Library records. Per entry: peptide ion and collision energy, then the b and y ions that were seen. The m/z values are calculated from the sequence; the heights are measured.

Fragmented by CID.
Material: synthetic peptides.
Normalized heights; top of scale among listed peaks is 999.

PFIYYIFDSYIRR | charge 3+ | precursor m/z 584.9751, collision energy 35
245.128;90 = b2
347.703;80 = y5^2
358.213;30 = b3
478.751;20 = y7^2
521.276;30 = b4
535.293;70 = y8^2
616.825;130 = y9^2
684.339;20 = b5
694.399;30 = y5
698.356;420 = y10^2
754.898;999 = y11^2
797.423;190 = b6
828.433;330 = y12^2

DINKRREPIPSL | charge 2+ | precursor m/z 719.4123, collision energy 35
316.187;150 = y3
456.754;30 = b7^2
484.288;10 = y8^2
526.324;20 = y5
548.335;90 = y9^2
561.823;80 = b9^2
605.357;130 = y10^2
610.349;140 = b10^2
627.357;30 = b5
653.865;170 = b11^2
655.366;20 = y6
661.899;999 = y11^2
783.458;80 = b6
811.467;50 = y7
912.501;20 = b7
1219.691;20 = b10

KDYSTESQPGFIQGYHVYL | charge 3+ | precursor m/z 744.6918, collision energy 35
295.165;70 = y2
394.234;20 = y3
406.177;10 = b7^2
407.193;20 = b3
440.222;40 = y7^2
470.206;40 = b8^2
494.225;20 = b4
496.764;70 = y8^2
518.733;20 = b9^2
531.293;110 = y4
547.243;50 = b10^2
570.298;40 = y9^2
595.272;50 = b5
598.809;30 = y10^2
620.778;260 = b11^2
647.335;689 = y11^2
677.320;160 = b12^2
694.356;100 = y5
711.364;30 = y12^2
724.315;140 = b6
751.377;90 = y6
769.860;30 = b14^2
811.347;60 = b7
819.402;30 = y14^2
851.391;120 = b15^2
869.925;30 = y15^2
879.436;210 = y7
913.441;20 = y16^2
919.921;140 = b16^2
939.405;350 = b8
969.455;929 = b17^2
992.520;130 = y8
994.973;100 = y17^2
1050.987;999 = b18^2
1052.487;490 = y18^2
1093.480;20 = b10
1139.588;30 = y9
1240.548;30 = b11
1293.663;80 = y11
1353.632;20 = b12

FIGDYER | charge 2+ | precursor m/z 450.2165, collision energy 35
261.160;270 = b2
318.181;10 = b3
433.208;20 = b4
467.225;40 = y3
582.252;20 = y4
639.273;999 = y5
752.357;30 = y6

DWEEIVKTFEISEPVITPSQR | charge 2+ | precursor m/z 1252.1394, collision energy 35
431.156;30 = b3
487.262;200 = y4
560.199;170 = b4
588.310;270 = y5
673.283;150 = b5
701.394;110 = y6
772.351;130 = b6
800.462;20 = y7
866.467;90 = y15^2
897.515;999 = y8
900.446;20 = b7
916.002;70 = y16^2
972.544;50 = y17^2
1001.494;160 = b8
1009.012;30 = b17^2
1026.558;250 = y9
1037.065;80 = y18^2
1101.586;40 = y19^2
1113.590;689 = y10
1148.562;60 = b9
1194.626;230 = y20^2
1226.674;400 = y11
1277.605;60 = b10
1355.717;370 = y12
1390.689;100 = b11
1477.721;40 = b12
1502.785;500 = y13
1603.833;849 = y14
1606.764;170 = b13
1731.928;370 = y15
1802.885;40 = b15
1830.996;160 = y16
1915.969;90 = b16
1944.080;20 = y17

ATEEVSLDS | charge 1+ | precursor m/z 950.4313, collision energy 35
431.177;41 = b4
520.261;51 = y5
530.246;306 = b5
617.278;143 = b6
649.304;41 = y6
730.362;683 = b7
778.346;41 = y7
845.389;999 = b8
879.394;31 = y8